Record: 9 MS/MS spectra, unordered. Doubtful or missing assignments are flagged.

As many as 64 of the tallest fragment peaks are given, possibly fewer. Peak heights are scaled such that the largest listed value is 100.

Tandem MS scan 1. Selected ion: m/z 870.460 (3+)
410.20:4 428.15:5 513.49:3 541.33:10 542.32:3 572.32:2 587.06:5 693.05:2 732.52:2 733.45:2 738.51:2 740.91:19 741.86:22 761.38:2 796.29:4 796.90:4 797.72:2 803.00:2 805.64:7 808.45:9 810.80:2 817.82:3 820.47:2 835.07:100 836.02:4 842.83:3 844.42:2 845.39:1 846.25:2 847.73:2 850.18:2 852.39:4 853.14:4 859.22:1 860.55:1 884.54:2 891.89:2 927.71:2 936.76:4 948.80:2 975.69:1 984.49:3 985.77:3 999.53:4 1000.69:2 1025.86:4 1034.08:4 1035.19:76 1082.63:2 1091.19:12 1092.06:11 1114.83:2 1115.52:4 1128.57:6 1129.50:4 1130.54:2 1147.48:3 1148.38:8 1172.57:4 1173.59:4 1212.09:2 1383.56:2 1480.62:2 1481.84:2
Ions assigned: 1172.57 (y10); 1480.62 (y13 +PPN); 740.91 (y13²⁺); 805.64 (y14²⁺ +E); 1091.19 (y19²⁺); 808.45 (y21³⁺ +KI); 428.15 (b4); 541.33 (b5 +L); 884.54 (b8 +PVF); 999.53 (b9 +D); 1128.57 (b10 +E); 817.82 (b15²⁺); 410.20 (b4-H2O); 542.32 (b5+i); 1000.69 (b9+i); 1129.50 (b10+i)
Match: GEKILPVFDEPPNPTNVEESLKR via the M+1 peak
Certainty: 98%

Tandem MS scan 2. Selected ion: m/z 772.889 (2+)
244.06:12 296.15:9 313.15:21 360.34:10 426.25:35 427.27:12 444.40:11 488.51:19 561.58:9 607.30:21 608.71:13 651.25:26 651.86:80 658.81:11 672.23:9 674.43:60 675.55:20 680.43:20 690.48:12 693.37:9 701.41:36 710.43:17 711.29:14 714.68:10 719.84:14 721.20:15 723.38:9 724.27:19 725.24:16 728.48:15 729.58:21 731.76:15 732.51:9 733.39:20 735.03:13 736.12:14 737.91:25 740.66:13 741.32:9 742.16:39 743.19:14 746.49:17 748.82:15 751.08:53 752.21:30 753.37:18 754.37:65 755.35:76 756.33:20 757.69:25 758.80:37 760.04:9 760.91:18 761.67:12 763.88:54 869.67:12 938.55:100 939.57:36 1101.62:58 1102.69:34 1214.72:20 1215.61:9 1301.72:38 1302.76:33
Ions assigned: 360.34 (y3 +GQR); 674.43 (y6 +GEK); 938.55 (y8 +YT); 1101.62 (y9 +Y); 1214.72 (y10 +L); 1301.72 (y11 +S); 244.06 (b2 +(+57.02)-SV); 444.40 (b4 +SL); 607.30 (b5 +Y); 313.15 (b3-H2O); 426.25 (b4-H2O); 763.88 (prec-H2O²⁺); 427.27 (b4-H2O+i); 675.55 (y6+i); 939.57 (y8+i); 1102.69 (y9+i); 1215.61 (y10+i); 1302.76 (y11+i)
Match: (+57.02)-SVSLYYTGEKGQR
Certainty: 25%
Alternatives: something unlisted, 75%

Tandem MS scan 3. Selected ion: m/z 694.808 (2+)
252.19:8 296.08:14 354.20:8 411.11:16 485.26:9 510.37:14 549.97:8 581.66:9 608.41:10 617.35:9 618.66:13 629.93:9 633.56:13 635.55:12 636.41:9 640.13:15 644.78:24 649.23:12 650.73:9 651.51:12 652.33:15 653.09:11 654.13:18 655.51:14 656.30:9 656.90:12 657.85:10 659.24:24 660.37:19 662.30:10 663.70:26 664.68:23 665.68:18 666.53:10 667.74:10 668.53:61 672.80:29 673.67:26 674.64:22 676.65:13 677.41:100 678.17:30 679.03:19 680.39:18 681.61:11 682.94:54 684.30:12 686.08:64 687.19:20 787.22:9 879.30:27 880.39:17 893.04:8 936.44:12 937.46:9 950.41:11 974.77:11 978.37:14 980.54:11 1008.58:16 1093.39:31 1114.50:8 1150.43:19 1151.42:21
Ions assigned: 879.30 (y7); 978.37 (y8 +V); 1093.39 (y9 +D); 296.08 (b2 +(+57.02)-TH); 411.11 (b3 +D); 787.22 (b7); 950.41 (b8 +Y); 686.08 (prec-H2O²⁺); 880.39 (y7+i)
Match: (+57.02)-THDVGGYYYEK
Certainty: 30%
Alternatives: something unlisted, 70%

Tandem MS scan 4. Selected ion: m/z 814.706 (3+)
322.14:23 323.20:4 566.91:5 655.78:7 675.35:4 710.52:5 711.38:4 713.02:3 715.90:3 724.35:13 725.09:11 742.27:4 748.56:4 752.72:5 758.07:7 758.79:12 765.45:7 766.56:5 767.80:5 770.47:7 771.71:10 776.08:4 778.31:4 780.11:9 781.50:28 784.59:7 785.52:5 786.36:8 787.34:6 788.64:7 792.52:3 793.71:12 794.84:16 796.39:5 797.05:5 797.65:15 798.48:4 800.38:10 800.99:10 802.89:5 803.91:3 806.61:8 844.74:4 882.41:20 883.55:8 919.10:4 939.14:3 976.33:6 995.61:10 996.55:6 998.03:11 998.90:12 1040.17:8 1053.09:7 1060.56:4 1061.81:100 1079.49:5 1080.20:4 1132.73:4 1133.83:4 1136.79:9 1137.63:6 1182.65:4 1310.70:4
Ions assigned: 322.14 (y2 +FR); 781.50 (y6); 882.41 (y7 +T); 995.61 (y8 +I); 1132.73 (y9 +H); 998.03 (y16²⁺); 1079.49 (y17²⁺ +Y); 1136.79 (y18²⁺ +N); 796.39 (b7); 1310.70 (b11); 724.35 (b12²⁺ +H); 939.14 (b16²⁺); 778.31 (b7-H2O); 883.55 (y7+i); 996.55 (y8+i); 1133.83 (y9+i)
Match: VANYC(+57.02)STHLLEHITTNEDFR with a sodium ion in place of a proton (+21.982 Da); the site is not settled
Certainty: 90%

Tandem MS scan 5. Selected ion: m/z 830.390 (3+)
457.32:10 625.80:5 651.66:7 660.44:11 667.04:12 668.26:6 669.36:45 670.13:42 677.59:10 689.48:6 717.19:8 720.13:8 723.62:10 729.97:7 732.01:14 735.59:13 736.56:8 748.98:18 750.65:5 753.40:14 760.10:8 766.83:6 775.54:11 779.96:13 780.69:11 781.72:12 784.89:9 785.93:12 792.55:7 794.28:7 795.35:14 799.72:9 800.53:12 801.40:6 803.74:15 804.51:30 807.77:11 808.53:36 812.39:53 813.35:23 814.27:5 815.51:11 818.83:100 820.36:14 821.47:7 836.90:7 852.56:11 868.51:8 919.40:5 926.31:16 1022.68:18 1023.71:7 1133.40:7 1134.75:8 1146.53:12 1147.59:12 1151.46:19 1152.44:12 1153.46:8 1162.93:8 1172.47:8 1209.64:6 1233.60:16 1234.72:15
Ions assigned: 457.32 (y7²⁺); 669.36 (y11²⁺); 818.83 (y14²⁺ +PSD); 868.51 (y15²⁺ +V); 1022.68 (y18²⁺ +GHN); 748.98 (y20³⁺ +SI); 753.40 (b7); 1151.46 (b11); 1133.40 (b11-H2O); 836.90 (b16-H2O²⁺); 1152.44 (b11+i)
Match: EDSIGHNVPSDPVLDDKHEEQK via the M+1 peak
Certainty: 80%
Alternatives: something unlisted, 20%

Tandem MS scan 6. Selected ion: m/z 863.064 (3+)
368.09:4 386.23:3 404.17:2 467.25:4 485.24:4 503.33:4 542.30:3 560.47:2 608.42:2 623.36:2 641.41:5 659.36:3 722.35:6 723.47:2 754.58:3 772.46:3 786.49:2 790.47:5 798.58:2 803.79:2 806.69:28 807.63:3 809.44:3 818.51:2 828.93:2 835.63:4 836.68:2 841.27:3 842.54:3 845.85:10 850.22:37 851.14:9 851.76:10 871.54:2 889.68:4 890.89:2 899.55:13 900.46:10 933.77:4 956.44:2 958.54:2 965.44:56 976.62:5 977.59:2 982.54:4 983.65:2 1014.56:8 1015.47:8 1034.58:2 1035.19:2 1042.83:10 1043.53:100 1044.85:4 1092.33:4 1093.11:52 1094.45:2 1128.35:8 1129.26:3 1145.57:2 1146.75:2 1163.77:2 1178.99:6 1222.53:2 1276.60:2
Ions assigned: 722.35 (y6); 982.54 (y8 +FI); 1145.57 (y9 +Y); 1276.60 (y10 +M); 806.69 (y13²⁺ +PTH); 850.22 (y14²⁺ +S); 899.55 (y15²⁺ +V); 1014.56 (y17²⁺ +VM); 1042.83 (y18²⁺ +G); 1128.35 (y20²⁺ +AV); 404.17 (b5); 503.33 (b6 +V); 659.36 (b8 +GV); 790.47 (b9 +M); 976.62 (b11 +VS); 933.77 (b18²⁺); 1163.77 (b22²⁺); 386.23 (b5-H2O); 485.24 (b6-H2O); 542.30 (b7-H2O); 641.41 (b8-H2O); 772.46 (b9-H2O); 958.54 (b11-H2O); 723.47 (y6+i); 977.59 (b11+i); 983.65 (y8+i); 1146.75 (y9+i)
Match: SGSTAVGVMVSPTHMYFINC(+71.04)GDSR
Certainty: 70%
Alternatives: something unlisted, 30%

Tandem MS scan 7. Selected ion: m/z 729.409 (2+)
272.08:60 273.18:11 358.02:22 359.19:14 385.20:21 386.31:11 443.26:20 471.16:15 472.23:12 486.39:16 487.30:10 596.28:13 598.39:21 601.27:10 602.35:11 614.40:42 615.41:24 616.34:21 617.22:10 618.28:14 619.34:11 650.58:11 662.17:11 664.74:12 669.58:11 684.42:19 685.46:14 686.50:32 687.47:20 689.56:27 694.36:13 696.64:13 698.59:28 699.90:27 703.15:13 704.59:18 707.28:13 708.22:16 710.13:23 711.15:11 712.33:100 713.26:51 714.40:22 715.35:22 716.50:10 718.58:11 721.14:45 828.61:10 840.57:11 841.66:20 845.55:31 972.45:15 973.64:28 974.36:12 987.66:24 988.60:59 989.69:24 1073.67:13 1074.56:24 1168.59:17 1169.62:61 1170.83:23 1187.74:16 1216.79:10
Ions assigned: 272.08 (y2 +PR); 385.20 (y3 +I); 486.39 (y4 +T); 614.40 (y5 +Q); 840.57 (y7 +II); 987.66 (y8 +F); 358.02 (b3 +(+57.02)-GQD); 471.16 (b4 +I); 618.28 (b5 +F); 972.45 (b8 +IIQ); 1073.67 (b9 +T); 596.28 (y5-H2O); 601.27 (b5-NH3); 1168.59 (b10-H2O); 1169.62 (b10-NH3); 443.26 (a4)
Match: (+57.02)-GQDIFIIQTIPR
Certainty: 70%
Alternatives: something unlisted, 30%

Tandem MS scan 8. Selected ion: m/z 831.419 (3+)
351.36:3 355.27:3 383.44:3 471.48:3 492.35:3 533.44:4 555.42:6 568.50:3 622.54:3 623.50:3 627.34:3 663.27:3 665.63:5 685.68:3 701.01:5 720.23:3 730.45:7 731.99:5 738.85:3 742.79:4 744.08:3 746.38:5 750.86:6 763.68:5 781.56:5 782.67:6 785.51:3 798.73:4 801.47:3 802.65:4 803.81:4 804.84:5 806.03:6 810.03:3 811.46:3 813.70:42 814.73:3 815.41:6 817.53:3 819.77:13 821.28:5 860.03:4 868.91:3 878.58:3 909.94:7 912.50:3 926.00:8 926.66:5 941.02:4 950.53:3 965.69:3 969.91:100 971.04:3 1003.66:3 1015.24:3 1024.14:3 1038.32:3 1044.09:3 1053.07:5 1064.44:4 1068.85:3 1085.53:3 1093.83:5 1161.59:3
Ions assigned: no assignments
Match: no confident match

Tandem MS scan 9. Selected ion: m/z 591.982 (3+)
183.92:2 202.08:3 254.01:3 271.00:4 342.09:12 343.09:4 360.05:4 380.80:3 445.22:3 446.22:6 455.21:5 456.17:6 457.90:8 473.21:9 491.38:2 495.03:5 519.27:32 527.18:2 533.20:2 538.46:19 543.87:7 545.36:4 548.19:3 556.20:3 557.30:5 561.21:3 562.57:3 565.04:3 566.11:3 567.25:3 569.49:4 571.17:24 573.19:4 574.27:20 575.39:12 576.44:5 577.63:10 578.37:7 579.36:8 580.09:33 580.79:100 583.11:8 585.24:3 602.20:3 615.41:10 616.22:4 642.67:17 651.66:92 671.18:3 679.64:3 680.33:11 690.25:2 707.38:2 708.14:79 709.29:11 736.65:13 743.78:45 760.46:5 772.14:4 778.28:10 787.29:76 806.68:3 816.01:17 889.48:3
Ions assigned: 446.22 (y4); 574.27 (y5 +K); 760.46 (y7 +SV); 889.48 (y8 +E); 495.03 (y9²⁺ +V); 538.46 (y10²⁺ +S); 651.66 (y12²⁺ +EP); 708.14 (y13²⁺ +L); 787.29 (y15²⁺ +SA); 202.08 (b2 +(+57.02)-SG); 360.05 (b4 +SA); 473.21 (b5 +L); 602.20 (b6 +E); 342.09 (b4-H2O); 455.21 (b5-H2O); 743.78 (b15²⁺ or y14²⁺)
Match: (+57.02)-SGSALEPSVESVKTGIR
Certainty: 60%
Alternatives: something unlisted, 40%

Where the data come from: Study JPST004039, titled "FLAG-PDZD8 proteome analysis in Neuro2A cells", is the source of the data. The sample under study is from Mus musculus. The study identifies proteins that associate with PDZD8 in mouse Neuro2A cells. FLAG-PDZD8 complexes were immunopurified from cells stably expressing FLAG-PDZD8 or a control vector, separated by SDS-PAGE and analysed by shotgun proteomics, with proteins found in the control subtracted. Anti-FLAG immunoprecipitation from whole-cell extracts, SDS-PAGE with silver staining, shotgun LC-MS/MS on an LTQ Orbitrap. Enzyme: trypsin. Spectrometer: LTQ Orbitrap. Fragment masses are of low resolution, good to about 0.5 m/z.